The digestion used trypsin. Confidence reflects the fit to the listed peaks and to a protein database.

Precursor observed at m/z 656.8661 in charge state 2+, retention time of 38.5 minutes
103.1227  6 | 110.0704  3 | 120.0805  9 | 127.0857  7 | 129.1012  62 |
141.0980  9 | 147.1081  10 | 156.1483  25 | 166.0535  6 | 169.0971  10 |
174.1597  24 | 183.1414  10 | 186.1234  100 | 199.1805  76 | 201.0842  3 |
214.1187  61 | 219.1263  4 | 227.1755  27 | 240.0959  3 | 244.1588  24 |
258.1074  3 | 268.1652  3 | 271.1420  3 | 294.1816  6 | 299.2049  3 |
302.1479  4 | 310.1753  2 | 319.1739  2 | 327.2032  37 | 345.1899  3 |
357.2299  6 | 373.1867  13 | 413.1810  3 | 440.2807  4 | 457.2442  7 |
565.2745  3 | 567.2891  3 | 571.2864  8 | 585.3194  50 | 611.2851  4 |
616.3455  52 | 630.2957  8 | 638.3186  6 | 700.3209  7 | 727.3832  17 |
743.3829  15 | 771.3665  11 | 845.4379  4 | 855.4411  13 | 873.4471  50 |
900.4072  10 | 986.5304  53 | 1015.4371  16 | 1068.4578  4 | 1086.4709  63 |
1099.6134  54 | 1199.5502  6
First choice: NVLIEQPFGAPK (fairly confident, 90%)
PTMs: none
Chemical formula: C61H97N15O17
Calculated mass: 1311.7187 Da
Precursor error: -0.8 ppm
Backbone bonds with an ion: 4 of 11
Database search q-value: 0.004
Observed mass: 1311.718 Da
Order taken from the database: N1-V2, E5-Q6, P7-K12
Marked peaks:
immonium F: 120.0805
y(1)-H2O: 129.1012
internal AP: 169.0971
a(2): 186.1234
b(2): 214.1187
internal EQ-H2O: 240.0959
internal EQ: 258.1074
a(3): 299.2049
internal PFG: 302.1479
b(3)-NH3: 310.1753
b(3): 327.2032
internal QPF: 373.1867
y(6): 616.3455
y(7)-NH3: 727.3832
y(8)-H2O: 855.4411
y(8): 873.4471
y(9): 986.5304
y(10): 1099.6134
Probable second peptide in the scan: LIADEAENYFK/2 at m/z 656.82, with b(2) 227.1755, y(2) 294.1816, y(3) 457.2442, y(4) 571.2864, y(6) 771.3665, y(7) 900.4072, y(8) 1015.4371, y(9) 1086.4709, y(10) 1199.5502